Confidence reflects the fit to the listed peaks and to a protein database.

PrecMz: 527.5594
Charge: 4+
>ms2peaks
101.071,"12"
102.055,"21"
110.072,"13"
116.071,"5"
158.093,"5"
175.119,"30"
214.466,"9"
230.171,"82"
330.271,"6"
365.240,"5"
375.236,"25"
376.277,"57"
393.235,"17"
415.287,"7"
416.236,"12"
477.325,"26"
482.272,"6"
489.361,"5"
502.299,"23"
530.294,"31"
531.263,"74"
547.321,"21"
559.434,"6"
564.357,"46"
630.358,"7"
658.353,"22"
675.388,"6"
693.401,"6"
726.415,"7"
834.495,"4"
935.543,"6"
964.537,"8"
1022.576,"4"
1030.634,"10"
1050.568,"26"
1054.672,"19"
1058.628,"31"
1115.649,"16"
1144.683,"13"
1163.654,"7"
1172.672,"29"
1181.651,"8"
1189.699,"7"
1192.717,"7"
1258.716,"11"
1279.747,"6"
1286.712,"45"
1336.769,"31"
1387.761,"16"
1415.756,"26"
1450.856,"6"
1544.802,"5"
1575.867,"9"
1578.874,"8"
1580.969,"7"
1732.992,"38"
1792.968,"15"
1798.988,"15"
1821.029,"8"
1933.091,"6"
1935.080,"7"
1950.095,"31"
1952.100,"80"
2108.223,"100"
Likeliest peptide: (tmt)-K(tmt)C(cam)SESIPK(tmt)DSLR (high, 90%)
Elemental formula: C82[13C]12H162N21[15N]3O27S | Theoretical neutral mass: 2106.2076 Da | Precursor mass error: +0.4 ppm | Share of listed intensity explained: 21% | Backbone bonds with an ion: 6 of 11 | Protein match: Poly [ADP-ribose] polymerase 1 (PARP1, P09874) | Observed mass: 2106.208 Da | Order not shown by the fragments: K1-S3, P7-D9, S10-L11
Fragment ions: [(175.119, "y1"), (375.236, "y3"), (1144.683, "y8"), (834.495, "b3"), (482.272, "b4^2+"), (1050.568, "b5"), (1163.654, "b6"), (1732.992, "b9"), (158.093, "y1-17"), (559.434, "a1"), (1022.576, "a5"), (102.055, "imm(E)"), (230.171, "tag ion")]

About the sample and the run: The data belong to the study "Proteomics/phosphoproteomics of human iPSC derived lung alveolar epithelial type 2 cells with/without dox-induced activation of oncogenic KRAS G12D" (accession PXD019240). This one is from Homo sapiens. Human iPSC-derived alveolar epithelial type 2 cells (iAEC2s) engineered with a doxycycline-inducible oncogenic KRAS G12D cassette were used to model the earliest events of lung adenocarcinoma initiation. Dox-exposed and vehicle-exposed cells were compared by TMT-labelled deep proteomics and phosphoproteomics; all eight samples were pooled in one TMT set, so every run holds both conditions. The sample: strain: iPSC line with NKX2-1 GFP and SFTPC tdTomato reporters; material: iPSC-derived alveolar epithelial type 2 cells; genotype: doxycycline-inducible KRAS G12D in AAVS1; extract: whole proteome; tmt mix: doxycycline vs vehicle. Proteolysis: trypsin. MS instrument: Q Exactive HF-X. Fragment m/z values are singly charged equivalents where a charge could be assigned, and as recorded otherwise.